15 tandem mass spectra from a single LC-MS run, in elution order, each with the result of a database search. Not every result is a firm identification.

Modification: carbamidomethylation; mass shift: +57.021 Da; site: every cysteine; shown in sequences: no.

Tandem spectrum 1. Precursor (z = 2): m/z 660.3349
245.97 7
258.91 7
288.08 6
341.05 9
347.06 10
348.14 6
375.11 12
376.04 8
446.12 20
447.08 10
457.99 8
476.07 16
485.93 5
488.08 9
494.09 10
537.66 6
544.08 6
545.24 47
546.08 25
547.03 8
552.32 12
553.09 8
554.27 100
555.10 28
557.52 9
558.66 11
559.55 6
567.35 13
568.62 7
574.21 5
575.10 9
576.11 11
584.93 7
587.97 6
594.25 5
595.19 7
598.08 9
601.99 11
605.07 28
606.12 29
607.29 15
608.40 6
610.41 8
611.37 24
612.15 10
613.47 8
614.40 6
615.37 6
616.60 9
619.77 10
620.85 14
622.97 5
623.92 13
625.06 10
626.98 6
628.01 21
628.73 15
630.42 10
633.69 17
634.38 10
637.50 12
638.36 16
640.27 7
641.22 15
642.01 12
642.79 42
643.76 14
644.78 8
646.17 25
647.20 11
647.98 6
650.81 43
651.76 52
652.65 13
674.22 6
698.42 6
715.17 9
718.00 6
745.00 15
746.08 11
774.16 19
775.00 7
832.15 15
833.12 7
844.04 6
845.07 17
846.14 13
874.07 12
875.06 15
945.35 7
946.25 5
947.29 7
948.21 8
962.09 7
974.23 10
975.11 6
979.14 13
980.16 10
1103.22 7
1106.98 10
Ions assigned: 245.97 is y2; 341.05 is b3; 347.06 is y3; 457.99 is y4-H2O; 476.07 is y4; 488.08 is b4; 545.24 is y9-H2O++; 554.27 is y9++; 601.99 is b5; 605.07 is y5; 715.17 is b6; 832.15 is y7; 833.12 is y7 isotope; 945.35 is a8; 979.14 is y8; 980.16 is y8 isotope
Putative IDs: {"VIQM[+15.9949]NIEETAR": "almost certain"}
Theoretical neutral mass: 1318.6551 Da | Backbone bonds with an ion: 8 of 10

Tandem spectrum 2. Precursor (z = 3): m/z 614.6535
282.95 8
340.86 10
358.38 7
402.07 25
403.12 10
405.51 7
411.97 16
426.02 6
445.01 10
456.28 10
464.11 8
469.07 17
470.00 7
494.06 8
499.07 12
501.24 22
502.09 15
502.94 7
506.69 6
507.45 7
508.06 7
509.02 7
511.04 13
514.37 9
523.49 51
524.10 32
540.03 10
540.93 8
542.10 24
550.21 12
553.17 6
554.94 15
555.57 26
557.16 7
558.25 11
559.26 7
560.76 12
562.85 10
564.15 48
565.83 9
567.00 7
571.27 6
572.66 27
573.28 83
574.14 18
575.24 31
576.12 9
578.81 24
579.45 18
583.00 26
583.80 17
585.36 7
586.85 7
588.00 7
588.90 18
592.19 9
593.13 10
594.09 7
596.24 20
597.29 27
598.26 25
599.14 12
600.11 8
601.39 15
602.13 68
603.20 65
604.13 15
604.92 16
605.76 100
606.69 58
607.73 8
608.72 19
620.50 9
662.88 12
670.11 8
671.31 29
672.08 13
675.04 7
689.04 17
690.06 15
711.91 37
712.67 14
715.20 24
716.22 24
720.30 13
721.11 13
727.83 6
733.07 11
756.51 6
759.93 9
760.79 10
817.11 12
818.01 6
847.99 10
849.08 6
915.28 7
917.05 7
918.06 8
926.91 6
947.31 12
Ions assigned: nothing assigned
Putative IDs: unidentified

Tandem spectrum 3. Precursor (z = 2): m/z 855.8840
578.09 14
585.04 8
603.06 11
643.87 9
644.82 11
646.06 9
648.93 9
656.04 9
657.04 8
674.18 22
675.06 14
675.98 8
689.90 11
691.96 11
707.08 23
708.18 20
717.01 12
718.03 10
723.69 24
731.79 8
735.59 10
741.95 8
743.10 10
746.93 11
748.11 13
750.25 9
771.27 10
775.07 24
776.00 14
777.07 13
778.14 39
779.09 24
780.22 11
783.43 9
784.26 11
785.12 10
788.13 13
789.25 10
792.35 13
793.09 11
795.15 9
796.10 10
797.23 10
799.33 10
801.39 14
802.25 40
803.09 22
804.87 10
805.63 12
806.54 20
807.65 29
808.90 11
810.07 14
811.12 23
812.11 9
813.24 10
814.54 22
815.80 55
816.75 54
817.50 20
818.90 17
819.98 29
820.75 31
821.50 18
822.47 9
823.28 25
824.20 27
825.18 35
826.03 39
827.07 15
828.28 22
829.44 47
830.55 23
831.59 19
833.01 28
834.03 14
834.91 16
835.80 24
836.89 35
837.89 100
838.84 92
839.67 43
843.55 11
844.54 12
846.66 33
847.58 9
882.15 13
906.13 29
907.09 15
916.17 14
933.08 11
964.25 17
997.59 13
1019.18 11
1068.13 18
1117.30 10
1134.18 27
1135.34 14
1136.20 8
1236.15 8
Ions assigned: nothing assigned
Putative IDs: not identified

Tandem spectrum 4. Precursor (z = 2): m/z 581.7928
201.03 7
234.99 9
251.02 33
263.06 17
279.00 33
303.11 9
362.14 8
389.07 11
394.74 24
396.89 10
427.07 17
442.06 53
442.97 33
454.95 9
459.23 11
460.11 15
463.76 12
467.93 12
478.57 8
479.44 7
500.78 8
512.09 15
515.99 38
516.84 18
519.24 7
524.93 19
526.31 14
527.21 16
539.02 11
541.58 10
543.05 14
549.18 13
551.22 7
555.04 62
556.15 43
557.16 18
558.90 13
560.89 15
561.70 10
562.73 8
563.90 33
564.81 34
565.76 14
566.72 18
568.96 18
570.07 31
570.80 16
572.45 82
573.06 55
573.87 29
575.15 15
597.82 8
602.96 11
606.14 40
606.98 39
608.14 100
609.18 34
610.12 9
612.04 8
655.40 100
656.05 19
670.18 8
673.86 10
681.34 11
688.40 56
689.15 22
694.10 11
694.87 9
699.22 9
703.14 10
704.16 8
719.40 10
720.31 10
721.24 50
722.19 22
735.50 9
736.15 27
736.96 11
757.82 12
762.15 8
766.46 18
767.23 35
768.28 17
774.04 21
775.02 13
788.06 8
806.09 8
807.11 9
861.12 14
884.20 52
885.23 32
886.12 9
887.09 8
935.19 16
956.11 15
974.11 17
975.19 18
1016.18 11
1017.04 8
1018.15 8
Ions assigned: 389.07 is y4; 427.07 is b5; 460.11 is y5; 539.02 is b6-NH3; 572.45 is prec-H2O++; 703.14 is b7; 736.15 is y7; 736.96 is y7 isotope; 807.11 is y8; 861.12 is b9
Putative IDs: {"GANLAEM[+15.9949]ASIGL": "about even", "DYYLGTFGVK": "less likely"}

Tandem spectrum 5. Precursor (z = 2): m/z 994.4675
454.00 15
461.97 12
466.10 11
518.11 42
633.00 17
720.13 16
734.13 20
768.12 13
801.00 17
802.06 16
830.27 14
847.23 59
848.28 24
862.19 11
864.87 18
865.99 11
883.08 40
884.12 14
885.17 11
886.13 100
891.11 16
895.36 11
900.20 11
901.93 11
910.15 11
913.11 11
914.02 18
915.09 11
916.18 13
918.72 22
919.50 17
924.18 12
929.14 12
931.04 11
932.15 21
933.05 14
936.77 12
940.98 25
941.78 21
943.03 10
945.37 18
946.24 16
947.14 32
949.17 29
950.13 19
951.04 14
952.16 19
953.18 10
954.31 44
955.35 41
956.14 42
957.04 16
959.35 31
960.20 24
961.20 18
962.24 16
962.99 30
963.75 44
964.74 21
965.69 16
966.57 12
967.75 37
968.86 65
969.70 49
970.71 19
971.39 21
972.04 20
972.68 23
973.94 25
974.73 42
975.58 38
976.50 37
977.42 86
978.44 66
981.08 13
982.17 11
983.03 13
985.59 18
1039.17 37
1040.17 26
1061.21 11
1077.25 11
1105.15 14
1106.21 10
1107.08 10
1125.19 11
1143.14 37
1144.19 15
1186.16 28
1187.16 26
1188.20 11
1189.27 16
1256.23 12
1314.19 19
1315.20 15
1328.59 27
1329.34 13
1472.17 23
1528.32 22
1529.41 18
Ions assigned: 768.12 is y6; 883.08 is y7; 884.12 is y7 isotope; 900.20 is y15++; 932.15 is b8-NH3; 933.05 is b8-NH3 isotope; 949.17 is b8; 950.13 is b8 isotope; 1039.17 is y9; 1040.17 is y9 isotope; 1105.15 is b10; 1106.21 is b10 isotope; 1186.16 is y10; 1187.16 is y10 isotope; 1314.19 is y11; 1315.20 is y11 isotope
Putative IDs: {"STNEELQFGVDESYTLR": "about even"}

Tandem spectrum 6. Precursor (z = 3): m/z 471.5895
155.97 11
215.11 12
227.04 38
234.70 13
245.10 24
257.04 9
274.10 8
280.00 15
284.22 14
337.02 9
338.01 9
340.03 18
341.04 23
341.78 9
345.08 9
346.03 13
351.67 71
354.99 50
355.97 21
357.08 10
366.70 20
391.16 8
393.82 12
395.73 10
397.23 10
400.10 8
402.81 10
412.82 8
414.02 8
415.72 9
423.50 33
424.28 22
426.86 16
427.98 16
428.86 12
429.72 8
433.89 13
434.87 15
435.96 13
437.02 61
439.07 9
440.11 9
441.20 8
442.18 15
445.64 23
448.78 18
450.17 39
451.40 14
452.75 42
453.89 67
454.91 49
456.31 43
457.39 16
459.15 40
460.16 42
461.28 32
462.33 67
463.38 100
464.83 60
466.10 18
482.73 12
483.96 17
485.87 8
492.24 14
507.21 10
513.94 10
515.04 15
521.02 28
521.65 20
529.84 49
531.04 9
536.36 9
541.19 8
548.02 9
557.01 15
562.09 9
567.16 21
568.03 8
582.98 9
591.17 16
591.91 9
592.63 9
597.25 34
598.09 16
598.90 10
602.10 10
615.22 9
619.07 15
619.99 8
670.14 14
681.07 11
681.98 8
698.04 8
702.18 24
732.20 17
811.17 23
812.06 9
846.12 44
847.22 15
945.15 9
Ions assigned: 155.97 is y1; 227.04 is y2; 341.04 is y6++; 354.99 is y3; 366.70 is b7++; 423.50 is b8++; 450.17 is y4-H2O; 483.96 is y9++; 529.84 is b10++; 548.02 is b5; 567.16 is y5; 568.03 is y5 isotope; 619.07 is b6; 619.99 is b6 isotope; 732.20 is b7; 846.12 is b8; 847.22 is b8 isotope
Putative IDs: {"SPYVTALNVLQAH": "almost certain"}
Theoretical neutral mass: 1411.7460 Da | Backbone bonds with an ion: 8 of 12

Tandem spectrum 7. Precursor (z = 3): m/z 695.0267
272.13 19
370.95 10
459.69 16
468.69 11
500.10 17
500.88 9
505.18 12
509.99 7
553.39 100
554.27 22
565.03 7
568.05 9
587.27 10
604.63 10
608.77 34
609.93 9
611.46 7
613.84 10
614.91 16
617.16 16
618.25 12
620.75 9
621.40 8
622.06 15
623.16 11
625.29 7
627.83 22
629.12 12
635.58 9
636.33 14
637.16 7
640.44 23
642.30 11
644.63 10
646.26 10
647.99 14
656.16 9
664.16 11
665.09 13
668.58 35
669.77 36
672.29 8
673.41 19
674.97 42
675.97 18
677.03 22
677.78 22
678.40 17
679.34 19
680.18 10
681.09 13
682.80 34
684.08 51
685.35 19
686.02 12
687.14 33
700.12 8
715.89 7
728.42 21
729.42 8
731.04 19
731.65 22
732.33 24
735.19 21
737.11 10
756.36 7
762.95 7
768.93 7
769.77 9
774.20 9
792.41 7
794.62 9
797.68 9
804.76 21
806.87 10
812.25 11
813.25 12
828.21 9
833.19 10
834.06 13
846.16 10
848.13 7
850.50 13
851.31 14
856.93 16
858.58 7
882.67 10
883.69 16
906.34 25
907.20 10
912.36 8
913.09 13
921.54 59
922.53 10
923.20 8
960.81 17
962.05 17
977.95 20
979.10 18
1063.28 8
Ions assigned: nothing assigned
Putative IDs: unidentified

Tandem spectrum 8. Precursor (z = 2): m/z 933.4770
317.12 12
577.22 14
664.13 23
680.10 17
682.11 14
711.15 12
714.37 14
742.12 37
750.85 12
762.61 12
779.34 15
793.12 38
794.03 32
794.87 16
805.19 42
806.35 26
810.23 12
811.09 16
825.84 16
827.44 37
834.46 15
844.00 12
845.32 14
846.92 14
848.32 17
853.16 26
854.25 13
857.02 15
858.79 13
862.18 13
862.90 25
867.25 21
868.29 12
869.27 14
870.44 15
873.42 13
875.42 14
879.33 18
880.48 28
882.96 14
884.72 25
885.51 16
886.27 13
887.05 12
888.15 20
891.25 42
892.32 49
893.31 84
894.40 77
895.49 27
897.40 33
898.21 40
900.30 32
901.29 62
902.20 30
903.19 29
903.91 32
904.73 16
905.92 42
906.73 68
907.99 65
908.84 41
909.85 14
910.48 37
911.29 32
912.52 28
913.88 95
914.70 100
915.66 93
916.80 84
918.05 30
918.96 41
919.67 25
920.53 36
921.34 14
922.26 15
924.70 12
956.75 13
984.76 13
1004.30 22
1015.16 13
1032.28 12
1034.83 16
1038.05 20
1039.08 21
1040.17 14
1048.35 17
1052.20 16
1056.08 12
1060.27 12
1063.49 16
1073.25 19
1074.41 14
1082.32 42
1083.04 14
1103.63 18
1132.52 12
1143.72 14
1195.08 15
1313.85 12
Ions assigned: 317.12 is y3; 577.22 is y5; 664.13 is y6; 680.10 is b6-H2O; 793.12 is y7; 810.23 is b7-NH3; 827.44 is y14++ or b7; 892.32 is y8; 1073.25 is b9; 1074.41 is b9 isotope
Putative IDs: {"IVENQNEFVESFLAAR": "about even"}

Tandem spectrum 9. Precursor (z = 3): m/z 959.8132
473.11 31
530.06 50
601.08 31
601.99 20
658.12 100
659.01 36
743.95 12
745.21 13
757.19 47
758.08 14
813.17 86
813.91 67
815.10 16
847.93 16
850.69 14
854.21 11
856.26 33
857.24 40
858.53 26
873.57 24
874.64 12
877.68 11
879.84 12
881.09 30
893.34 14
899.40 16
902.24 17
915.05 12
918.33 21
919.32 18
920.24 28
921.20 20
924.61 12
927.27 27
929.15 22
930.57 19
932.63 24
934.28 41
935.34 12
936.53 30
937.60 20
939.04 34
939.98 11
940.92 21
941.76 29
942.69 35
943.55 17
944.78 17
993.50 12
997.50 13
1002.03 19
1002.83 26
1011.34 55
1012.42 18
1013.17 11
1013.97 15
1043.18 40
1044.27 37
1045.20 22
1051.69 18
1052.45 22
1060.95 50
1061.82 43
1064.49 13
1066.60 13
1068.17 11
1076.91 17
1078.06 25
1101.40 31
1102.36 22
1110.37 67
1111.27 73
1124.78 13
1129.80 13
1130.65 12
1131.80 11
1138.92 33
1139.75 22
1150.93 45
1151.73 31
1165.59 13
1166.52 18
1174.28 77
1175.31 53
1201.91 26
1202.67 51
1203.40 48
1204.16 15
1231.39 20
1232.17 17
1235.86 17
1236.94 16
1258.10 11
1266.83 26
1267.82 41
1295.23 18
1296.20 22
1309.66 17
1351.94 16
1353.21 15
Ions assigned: 473.11 is y5; 530.06 is y6; 601.08 is y7; 658.12 is y8; 659.01 is y8 isotope; 757.19 is y9; 758.08 is y9 isotope; 856.26 is y10; 877.68 is y18++; 927.27 is y19++; 1011.34 is b20++; 1060.95 is b21++; 1101.40 is y22++; 1110.37 is b22++; 1138.92 is b23++; 1174.28 is b24++; 1201.91 is y25++; 1203.40 is b25++; 1231.39 is b26++; 1266.83 is b27++; 1295.23 is y27++ or b28++; 1351.94 is b29++
Putative IDs: {"SNSSVGGSAYNVVDHVYDAVVVGAGGAGLR": "highly likely"}
Theoretical neutral mass: 2876.4053 Da | Backbone bonds with an ion: 13 of 29

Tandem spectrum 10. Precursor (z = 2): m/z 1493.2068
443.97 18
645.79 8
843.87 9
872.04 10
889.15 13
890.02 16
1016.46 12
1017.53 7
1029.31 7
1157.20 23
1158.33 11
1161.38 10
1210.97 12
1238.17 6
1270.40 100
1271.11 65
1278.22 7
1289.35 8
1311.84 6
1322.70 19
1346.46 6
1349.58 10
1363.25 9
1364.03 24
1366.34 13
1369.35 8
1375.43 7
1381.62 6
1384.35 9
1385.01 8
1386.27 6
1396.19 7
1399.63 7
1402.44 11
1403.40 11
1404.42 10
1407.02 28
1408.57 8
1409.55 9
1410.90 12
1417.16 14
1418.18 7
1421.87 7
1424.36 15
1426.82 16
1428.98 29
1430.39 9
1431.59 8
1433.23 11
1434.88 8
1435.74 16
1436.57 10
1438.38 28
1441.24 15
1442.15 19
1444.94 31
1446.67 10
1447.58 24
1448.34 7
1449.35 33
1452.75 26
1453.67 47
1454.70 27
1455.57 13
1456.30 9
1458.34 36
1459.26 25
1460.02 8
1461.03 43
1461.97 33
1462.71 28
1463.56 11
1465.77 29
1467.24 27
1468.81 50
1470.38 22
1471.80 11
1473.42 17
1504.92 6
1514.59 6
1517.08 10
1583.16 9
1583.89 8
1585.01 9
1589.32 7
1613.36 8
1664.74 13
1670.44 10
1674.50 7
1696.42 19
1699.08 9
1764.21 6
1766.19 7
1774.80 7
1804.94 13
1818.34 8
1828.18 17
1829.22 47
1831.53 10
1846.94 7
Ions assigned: 1016.46 is y10; 1017.53 is y10 isotope; 1270.40 is y25++; 1363.25 is y27++; 1442.15 is y29++; 1468.81 is y14; 1583.89 is y15; 1585.01 is y15 isotope
Putative IDs: {"TASGEPGAAFPGNPFDFSAM[+15.9949]SGLLSDPSIK picked at isotope +1": "less likely"}

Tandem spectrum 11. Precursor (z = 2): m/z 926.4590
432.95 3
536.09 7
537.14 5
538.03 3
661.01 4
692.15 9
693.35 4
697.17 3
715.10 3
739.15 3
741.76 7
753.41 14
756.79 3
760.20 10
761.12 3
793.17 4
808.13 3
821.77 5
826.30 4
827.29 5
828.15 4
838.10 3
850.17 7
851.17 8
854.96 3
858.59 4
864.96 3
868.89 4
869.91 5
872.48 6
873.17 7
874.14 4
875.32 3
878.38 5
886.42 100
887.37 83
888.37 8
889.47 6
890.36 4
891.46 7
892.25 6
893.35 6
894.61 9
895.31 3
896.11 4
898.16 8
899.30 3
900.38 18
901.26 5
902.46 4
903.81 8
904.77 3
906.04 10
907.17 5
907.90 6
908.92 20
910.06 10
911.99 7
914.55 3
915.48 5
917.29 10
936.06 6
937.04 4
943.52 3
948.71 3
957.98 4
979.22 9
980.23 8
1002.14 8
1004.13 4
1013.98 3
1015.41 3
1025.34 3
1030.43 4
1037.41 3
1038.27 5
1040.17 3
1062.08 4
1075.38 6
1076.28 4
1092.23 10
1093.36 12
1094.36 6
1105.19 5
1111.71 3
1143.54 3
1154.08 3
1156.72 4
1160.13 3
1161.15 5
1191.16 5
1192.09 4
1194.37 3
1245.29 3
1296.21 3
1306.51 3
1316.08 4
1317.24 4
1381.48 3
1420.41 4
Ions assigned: nothing assigned
Putative IDs: not identified

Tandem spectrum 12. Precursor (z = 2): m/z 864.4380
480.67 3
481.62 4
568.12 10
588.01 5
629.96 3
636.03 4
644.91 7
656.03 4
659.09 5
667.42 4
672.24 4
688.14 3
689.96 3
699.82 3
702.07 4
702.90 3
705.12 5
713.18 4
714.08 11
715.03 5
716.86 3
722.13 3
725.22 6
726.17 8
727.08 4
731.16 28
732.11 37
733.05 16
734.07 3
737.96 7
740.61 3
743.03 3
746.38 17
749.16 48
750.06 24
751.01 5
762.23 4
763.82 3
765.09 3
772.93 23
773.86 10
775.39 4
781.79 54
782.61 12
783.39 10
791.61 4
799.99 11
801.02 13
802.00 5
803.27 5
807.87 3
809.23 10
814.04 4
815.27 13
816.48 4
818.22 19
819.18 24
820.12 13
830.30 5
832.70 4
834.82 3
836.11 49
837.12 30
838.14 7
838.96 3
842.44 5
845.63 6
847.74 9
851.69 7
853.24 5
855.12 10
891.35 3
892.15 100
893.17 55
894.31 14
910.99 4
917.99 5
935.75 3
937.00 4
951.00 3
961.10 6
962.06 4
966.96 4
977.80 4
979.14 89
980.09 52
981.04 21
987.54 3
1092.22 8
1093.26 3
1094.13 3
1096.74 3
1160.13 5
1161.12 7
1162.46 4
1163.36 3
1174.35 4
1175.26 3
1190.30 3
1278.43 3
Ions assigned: nothing assigned
Putative IDs: not identified

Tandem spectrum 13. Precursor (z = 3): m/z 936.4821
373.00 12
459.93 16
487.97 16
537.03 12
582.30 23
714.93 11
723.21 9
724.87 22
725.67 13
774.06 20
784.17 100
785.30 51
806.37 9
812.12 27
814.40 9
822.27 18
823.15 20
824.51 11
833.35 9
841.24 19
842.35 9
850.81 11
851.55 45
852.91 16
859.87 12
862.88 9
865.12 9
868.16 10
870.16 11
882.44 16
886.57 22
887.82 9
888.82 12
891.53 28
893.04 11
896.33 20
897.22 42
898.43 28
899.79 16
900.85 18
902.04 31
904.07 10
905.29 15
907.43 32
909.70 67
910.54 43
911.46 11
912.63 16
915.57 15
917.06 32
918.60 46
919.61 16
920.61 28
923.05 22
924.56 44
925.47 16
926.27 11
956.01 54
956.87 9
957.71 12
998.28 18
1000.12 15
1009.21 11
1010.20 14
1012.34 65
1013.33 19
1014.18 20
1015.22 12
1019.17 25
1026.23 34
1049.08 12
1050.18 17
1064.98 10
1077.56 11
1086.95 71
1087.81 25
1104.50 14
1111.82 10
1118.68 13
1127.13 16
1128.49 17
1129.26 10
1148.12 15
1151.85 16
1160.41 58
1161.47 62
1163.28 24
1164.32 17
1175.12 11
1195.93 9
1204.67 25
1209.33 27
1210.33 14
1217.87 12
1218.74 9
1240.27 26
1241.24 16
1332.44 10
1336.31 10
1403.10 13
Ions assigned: 373.00 is y3; 459.93 is y4; 487.97 is b5; 784.17 is y7; 785.30 is y7 isotope; 891.53 is b15++; 897.22 is y8; 956.01 is b16++; 1012.34 is b17++; 1014.18 is b9; 1015.22 is b9 isotope; 1026.23 is y9; 1086.95 is y18++; 1160.41 is y19++; 1163.28 is y10; 1164.32 is y10 isotope; 1217.87 is b21++; 1240.27 is b11; 1241.24 is b11 isotope
Putative IDs: {"[+27.9949]-SSGDLFHELLLYQLHEIPNISPEK": "less likely"}

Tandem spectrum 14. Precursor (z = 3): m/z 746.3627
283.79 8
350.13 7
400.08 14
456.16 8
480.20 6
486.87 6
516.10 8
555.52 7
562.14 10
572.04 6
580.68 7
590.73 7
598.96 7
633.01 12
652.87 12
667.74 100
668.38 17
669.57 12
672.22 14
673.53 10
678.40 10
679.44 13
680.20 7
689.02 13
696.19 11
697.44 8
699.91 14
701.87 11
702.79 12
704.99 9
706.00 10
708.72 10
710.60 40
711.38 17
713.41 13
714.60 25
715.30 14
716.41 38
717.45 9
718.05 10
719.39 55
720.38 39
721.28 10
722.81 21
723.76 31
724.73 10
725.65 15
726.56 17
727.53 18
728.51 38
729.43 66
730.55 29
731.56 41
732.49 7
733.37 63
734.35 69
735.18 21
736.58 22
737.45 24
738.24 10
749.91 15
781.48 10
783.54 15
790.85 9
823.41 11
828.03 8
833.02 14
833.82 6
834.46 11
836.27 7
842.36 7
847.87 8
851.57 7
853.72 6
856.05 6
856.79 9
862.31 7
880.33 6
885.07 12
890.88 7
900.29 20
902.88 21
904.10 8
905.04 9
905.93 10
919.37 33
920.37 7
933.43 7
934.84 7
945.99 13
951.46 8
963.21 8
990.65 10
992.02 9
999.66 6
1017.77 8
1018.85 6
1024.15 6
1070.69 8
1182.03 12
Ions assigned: 400.08 is b5; 572.04 is b7; 590.73 is y11++; 667.74 is y13++; 890.88 is y17++; 919.37 is y18++; 963.21 is y19++; 1017.77 is b21++
Putative IDs: {"[+27.9949]-GLGGSGDPAYPGGPFFNPLGFGK": "about even"}

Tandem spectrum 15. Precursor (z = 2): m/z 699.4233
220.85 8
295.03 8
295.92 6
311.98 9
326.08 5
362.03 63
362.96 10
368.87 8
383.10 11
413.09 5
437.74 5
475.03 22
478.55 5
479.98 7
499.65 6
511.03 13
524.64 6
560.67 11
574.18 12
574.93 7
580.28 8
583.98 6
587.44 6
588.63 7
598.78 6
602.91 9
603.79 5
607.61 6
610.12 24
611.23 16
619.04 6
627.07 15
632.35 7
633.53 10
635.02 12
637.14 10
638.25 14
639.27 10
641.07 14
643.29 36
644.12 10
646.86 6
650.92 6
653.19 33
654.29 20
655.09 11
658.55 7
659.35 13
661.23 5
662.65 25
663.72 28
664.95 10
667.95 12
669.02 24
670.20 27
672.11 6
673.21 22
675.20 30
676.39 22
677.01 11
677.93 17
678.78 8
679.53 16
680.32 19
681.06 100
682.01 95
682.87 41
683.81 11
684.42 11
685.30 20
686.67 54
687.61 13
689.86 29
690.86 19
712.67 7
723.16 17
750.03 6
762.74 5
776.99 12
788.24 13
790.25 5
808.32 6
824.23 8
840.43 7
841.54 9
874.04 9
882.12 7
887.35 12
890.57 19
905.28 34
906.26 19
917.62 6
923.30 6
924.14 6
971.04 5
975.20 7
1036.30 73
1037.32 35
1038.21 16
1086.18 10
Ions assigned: 311.98 is b3; 362.03 is y3; 362.96 is y3 isotope; 383.10 is b4; 475.03 is y4; 511.03 is b5; 574.18 is y5; 610.12 is b6; 675.20 is y6; 723.16 is b7; 788.24 is y7; 824.23 is b8; 887.35 is y8; 905.28 is b9-H2O; 906.26 is b9-H2O isotope; 923.30 is b9; 1036.30 is b10; 1037.32 is b10 isotope
Putative IDs: {"[+27.9949]-LGIAQVLTVISQK": "highly likely"}
Theoretical neutral mass: 1396.8290 Da | Backbone bonds with an ion: 8 of 12

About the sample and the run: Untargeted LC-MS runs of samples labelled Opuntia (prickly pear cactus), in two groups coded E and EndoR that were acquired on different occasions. Protein digestion was performed with trypsin. MS/MS fragmentation: CID. Fragment m/z values are accurate only to about 0.5.